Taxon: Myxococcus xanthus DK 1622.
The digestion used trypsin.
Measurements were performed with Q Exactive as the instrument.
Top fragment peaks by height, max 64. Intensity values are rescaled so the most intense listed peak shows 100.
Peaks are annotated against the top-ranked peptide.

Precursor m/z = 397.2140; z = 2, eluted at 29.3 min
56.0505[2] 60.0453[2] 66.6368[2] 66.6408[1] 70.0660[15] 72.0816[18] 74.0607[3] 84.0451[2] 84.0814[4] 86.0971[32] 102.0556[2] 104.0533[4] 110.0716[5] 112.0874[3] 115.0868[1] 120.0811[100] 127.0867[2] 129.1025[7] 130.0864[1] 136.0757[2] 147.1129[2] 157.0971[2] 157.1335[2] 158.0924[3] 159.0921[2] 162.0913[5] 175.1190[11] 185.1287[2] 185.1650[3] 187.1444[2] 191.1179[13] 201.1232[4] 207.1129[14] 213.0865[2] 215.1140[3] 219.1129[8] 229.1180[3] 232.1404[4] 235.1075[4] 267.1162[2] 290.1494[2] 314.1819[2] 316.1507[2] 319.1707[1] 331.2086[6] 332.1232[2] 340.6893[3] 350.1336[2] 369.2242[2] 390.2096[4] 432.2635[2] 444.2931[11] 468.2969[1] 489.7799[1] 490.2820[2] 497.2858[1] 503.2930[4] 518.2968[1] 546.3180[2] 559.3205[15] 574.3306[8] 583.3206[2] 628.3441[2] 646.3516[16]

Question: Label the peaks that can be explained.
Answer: y(1) +R 175.1190, y(2) +G 232.1404, y(3) +V 331.2086, y(4) +L 444.2931, y(5) +D 559.3205, y(6) +S 646.3516, b(2) +FS 235.1075, b(3) +D 350.1336, y(1)-17 158.0924, y(2)-17 215.1140, y(3)-17 314.1819, y(6)-18 628.3441, b(3)-18 332.1232, a(2) 207.1129, internal VG-28 129.1025, internal VG 157.0971, internal DL-28 201.1232, internal DL 229.1180, internal SDL 316.1507, Imm-S 60.0453, Imm-V 72.0816, Imm-L/I 86.0971, Imm-R-17 112.0874, Imm-F 120.0811

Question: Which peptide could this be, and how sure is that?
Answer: FSDLVGR, high, 99%

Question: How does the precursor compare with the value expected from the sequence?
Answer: The mass error is +0.6 ppm, as the calculated m/z is 397.2138.

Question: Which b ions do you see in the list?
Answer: b2 and b3.

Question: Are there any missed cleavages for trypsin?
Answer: No.

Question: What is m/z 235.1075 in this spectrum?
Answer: mz=235.1075; ion=b(2); description=the first 2 residues (FS), charge 1+